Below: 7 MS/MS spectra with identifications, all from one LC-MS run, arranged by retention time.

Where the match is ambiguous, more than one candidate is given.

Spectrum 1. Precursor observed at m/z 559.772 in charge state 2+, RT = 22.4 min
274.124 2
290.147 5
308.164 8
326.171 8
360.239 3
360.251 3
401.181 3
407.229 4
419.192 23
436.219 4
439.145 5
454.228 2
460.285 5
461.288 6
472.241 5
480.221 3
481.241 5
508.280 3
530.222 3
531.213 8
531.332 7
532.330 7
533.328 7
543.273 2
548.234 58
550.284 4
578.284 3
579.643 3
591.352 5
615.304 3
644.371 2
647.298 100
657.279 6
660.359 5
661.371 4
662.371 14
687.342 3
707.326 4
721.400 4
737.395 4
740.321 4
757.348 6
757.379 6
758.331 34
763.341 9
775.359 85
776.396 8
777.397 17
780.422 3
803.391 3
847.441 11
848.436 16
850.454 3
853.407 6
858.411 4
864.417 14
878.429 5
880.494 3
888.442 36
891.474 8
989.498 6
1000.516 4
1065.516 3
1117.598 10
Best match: ETLQVEEDR
Reliability: confident, 99%
Species: Homo sapiens
Labelled peaks:
m/z 290.147: y2
m/z 326.171: b3-H2O
m/z 401.181: y3-H2O
m/z 419.192: y3
m/z 436.219: y7-NH3(2+)
m/z 454.228: b4-H2O
m/z 472.241: b4
m/z 530.222: y4-H2O
m/z 531.213: y4-NH3
m/z 548.234: y4
m/z 647.298: y5
m/z 757.348: y6-H2O
m/z 758.331: y6-NH3
m/z 775.359: y6
m/z 888.442: y7
m/z 989.498: y8

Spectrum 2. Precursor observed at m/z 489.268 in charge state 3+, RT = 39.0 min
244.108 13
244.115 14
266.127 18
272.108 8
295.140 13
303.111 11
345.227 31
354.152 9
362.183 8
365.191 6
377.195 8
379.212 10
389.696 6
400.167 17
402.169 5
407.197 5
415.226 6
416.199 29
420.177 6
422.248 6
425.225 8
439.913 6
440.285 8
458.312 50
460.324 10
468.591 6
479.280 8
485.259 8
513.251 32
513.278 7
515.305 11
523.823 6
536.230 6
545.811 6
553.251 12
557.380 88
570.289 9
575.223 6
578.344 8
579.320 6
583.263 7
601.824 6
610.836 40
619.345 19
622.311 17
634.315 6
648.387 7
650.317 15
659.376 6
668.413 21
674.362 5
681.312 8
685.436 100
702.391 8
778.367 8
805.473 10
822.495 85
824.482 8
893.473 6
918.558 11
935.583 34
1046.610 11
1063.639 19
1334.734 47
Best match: MPC(+71.04)QLHQVIVAR
Reliability: confident, 99%
Species: Homo sapiens
Labelled peaks:
m/z 266.127: int(HQ)
m/z 272.108: int(PC(+71.04))
m/z 303.111: int(C(+71.04)Q)
m/z 345.227: y3
m/z 365.191: int(HQV)
m/z 379.212: int(QLH)
m/z 400.167: int(PC(+71.04)Q)
m/z 416.199: int(C(+71.04)QL)
m/z 440.285: int(QVIV)
m/z 458.312: y4
m/z 513.251: int(PC(+71.04)QL)
m/z 557.380: y5
m/z 601.824: b10-H2O(2+)
m/z 610.836: y10-NH3(2+)
m/z 619.345: y10(2+)
m/z 668.413: y6-NH3
m/z 685.436: y6
m/z 778.367: int(PC(+71.04)QLHQ)
m/z 805.473: y7-NH3
m/z 822.495: y7
m/z 918.558: y8-NH3
m/z 935.583: y8
m/z 1046.610: y9-NH3
m/z 1063.639: y9
m/z 1334.734: y11

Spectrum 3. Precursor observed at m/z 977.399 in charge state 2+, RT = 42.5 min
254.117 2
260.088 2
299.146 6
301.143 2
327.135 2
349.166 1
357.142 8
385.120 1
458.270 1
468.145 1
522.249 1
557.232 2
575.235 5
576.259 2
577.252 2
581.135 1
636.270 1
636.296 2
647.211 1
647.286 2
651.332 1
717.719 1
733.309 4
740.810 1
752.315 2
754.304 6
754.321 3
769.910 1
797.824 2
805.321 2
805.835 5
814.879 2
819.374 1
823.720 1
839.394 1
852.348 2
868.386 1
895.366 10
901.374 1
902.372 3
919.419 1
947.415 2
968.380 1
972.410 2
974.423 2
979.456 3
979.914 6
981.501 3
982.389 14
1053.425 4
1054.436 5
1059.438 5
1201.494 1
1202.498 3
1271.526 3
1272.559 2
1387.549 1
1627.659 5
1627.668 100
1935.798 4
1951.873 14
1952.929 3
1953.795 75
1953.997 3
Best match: YYPSGDAFASGSDDATC(+71.04)R
Reliability: fairly confident, 90%
Species: Homo sapiens
Labelled peaks:
m/z 260.088: int(SGD)
m/z 327.135: b2
m/z 349.166: y2
m/z 357.142: int(PSGD)
m/z 636.270: y5
m/z 754.304: b7
m/z 805.321: y16-H2O(2+)
m/z 895.366: y8
m/z 901.374: b8
m/z 972.410: b9
m/z 982.389: y9
m/z 1053.425: y10
m/z 1059.438: b10
m/z 1271.526: y12
m/z 1627.668: y16
m/z 1953.795: p

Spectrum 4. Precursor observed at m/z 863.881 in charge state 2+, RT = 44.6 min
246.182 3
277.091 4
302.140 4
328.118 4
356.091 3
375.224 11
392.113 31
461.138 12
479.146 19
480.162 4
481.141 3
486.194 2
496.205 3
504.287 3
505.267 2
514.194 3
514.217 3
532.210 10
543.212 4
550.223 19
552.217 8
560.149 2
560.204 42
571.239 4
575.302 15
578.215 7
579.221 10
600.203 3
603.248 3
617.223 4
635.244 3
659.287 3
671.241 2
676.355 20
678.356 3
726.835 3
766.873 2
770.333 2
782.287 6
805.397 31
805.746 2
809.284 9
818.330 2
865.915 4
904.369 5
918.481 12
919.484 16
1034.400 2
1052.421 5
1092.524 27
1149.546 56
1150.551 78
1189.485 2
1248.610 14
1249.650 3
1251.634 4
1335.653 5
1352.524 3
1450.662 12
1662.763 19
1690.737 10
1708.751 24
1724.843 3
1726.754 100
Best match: M(+15.99)EDSVGC(+71.04)LETAEEVK
Reliability: confident, 99%
Species: Homo sapiens
Labelled peaks:
m/z 246.182: y2
m/z 375.224: y3
m/z 392.113: b3
m/z 461.138: b4-H2O
m/z 479.146: b4
m/z 514.217: b5-CH4SO
m/z 550.223: a5
m/z 560.204: b5-H2O
m/z 571.239: b6-CH4SO
m/z 575.302: y5
m/z 578.215: b5
m/z 617.223: b6-H2O
m/z 635.244: b6
m/z 676.355: y6
m/z 805.397: y7
m/z 809.284: b7
m/z 904.369: b8-H2O
m/z 918.481: y8
m/z 1092.524: y9
m/z 1149.546: y10
m/z 1150.551: y10 iso1
m/z 1248.610: y11
m/z 1335.653: y12
m/z 1352.524: b12
m/z 1450.662: y13
m/z 1726.754: p

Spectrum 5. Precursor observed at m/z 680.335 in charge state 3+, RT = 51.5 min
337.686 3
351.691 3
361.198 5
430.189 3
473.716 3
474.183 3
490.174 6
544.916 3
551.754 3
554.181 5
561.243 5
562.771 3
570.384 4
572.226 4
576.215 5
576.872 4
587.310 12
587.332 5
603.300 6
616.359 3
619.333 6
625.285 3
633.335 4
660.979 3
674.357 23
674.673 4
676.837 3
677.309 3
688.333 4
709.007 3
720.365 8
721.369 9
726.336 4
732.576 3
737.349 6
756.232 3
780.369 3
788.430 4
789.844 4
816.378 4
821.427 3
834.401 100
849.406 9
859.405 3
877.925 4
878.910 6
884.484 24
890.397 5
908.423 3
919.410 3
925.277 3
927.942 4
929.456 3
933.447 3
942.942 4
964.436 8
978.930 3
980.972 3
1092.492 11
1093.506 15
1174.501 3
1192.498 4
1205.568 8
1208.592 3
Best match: RYADLTEDQLPSC(+71.04)ESLK
Reliability: fairly confident, 90%
Species: Homo sapiens
Labelled peaks:
m/z 473.716: b8-H2O(2+)
m/z 474.183: int(TEDQ)
m/z 720.365: b6
m/z 737.349: y6
m/z 834.401: y7
m/z 849.406: b7
m/z 890.397: b15(2+)
m/z 964.436: b8
m/z 1092.492: b9
m/z 1205.568: b10

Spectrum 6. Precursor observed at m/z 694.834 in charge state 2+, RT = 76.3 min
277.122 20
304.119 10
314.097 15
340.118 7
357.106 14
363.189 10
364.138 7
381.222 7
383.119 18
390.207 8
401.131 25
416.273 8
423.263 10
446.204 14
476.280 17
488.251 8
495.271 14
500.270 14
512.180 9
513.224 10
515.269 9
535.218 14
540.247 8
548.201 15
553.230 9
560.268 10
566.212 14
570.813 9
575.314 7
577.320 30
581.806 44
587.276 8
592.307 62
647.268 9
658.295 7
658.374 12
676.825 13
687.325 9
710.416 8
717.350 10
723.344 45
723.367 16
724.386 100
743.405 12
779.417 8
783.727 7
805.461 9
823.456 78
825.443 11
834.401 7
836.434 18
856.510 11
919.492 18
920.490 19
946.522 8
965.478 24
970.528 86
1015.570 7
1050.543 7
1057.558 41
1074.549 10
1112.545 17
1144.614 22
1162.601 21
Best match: DDTSFVFTLTDK
Reliability: confident, 99%
Species: Homo sapiens
Labelled peaks:
m/z 304.119: a3
m/z 314.097: b3-H2O
m/z 363.189: y3
m/z 401.131: b4-H2O
m/z 476.280: y4
m/z 548.201: b5-H2O
m/z 566.212: b5
m/z 577.320: y5
m/z 647.268: b6-H2O
m/z 724.386: y6
m/z 823.456: y7
m/z 970.528: y8
m/z 1057.558: y9

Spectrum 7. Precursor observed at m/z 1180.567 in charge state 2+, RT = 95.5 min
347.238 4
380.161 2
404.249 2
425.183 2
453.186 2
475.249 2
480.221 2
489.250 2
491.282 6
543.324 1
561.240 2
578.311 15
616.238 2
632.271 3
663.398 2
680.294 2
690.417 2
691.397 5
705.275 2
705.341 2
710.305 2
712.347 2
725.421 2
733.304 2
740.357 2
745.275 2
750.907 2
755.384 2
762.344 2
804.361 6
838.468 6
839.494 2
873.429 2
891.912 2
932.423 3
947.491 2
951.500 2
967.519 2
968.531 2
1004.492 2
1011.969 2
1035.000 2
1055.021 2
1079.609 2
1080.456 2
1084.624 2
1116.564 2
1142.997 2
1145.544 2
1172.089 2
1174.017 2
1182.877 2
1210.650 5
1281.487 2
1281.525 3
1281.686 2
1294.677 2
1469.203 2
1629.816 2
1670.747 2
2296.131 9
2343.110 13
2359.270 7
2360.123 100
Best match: VAM(+15.99)QDATAQM(+15.99)AMLQFISSGLSK
Reliability: confident, 99%
Species: Homo sapiens
Labelled peaks:
m/z 404.249: y4
m/z 491.282: y5
m/z 561.240: b5
m/z 578.311: y6
m/z 632.271: b6
m/z 691.397: y7
m/z 740.357: b8-CH4SO
m/z 804.361: b8
m/z 838.468: y8
m/z 932.423: b9
m/z 1079.609: y10
m/z 1210.650: y11
m/z 1281.525: b12
m/z 1281.686: y12
m/z 2360.123: p

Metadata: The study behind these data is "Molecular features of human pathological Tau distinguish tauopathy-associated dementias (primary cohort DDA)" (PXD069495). Species of origin: Homo sapiens. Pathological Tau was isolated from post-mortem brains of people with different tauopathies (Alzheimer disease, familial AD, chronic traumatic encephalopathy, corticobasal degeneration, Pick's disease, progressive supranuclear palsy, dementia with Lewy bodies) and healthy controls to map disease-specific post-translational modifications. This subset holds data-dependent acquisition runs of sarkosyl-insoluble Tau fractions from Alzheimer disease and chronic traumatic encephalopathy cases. Conditions of this sample: material: cerebral cortex; clinical group: Alzheimer disease; extract: sarkosyl-insoluble fraction. The digest was prepared with trypsin. Spectra were acquired on timsTOF Pro.